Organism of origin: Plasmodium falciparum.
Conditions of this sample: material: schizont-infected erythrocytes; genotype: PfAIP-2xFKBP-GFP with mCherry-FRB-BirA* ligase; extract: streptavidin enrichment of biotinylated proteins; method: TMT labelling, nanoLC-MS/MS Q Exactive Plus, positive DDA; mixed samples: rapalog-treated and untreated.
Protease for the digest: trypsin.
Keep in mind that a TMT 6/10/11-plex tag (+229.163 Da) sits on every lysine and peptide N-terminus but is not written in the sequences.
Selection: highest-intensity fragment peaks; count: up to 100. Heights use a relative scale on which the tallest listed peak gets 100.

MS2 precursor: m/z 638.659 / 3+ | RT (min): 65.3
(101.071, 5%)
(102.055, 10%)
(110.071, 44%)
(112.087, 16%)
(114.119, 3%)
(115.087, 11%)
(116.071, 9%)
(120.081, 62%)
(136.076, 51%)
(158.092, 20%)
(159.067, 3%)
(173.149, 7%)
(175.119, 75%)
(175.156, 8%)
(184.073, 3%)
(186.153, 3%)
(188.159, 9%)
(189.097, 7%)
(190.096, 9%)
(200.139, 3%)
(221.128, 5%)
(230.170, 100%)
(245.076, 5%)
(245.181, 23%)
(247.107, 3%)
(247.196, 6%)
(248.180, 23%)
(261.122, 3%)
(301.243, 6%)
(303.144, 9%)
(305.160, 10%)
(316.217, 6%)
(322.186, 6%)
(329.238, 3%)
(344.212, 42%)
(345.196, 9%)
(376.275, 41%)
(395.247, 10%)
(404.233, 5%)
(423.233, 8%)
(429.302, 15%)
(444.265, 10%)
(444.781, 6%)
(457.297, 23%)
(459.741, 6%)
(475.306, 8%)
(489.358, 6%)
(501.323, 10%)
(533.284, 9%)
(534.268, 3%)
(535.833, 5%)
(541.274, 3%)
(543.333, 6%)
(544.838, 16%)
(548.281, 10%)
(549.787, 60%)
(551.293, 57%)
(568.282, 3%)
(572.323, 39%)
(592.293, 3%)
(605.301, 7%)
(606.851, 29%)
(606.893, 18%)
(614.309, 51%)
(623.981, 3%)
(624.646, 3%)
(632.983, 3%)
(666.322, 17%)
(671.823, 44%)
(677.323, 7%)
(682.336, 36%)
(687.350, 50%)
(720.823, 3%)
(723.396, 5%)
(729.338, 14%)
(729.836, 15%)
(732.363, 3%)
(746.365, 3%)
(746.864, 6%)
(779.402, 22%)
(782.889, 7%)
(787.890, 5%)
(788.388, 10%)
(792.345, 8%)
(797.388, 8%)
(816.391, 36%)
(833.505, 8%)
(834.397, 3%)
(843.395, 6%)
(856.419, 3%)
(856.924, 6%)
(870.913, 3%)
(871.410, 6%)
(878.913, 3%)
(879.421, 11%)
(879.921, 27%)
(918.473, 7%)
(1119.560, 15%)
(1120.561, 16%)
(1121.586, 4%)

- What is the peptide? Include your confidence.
  * NIN(deam)DEYRLDQTFR | 99%

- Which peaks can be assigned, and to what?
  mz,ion
101.071,Imm-Q
102.055,Imm-E
112.087,Imm-R-NH3
120.081,Imm-F
136.076,Imm-Y
158.092,y1-NH3
175.119,y1
230.170,intact tag
245.076,DE internal
305.160,y2-NH3
316.217,a1
322.186,y2
344.212,b1
423.233,y3
429.302,a2
457.297,b2
459.741,y7-NH3 2+
533.284,y4-H2O
534.268,y4-NH3
541.274,y8-NH3 2+
548.281,YRLD internal
549.787,y8 2+
551.293,y4
568.282,b7 2+
572.323,b3
605.301,y9-H2O 2+
614.309,y9 2+
632.983,parent-NH3 3+
666.322,y5
671.823,y10 2+
682.336,b9 2+
687.350,b4
720.823,y11-NH3 2+
729.338,y11 2+
729.836,y11 2+ isotope
746.365,b10 2+
779.402,y6
787.890,b11-H2O 2+
816.391,b5
918.473,y7-NH3

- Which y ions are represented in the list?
  y1, y2, y3, y4, y5, y6, y8, y9, y10 and y11.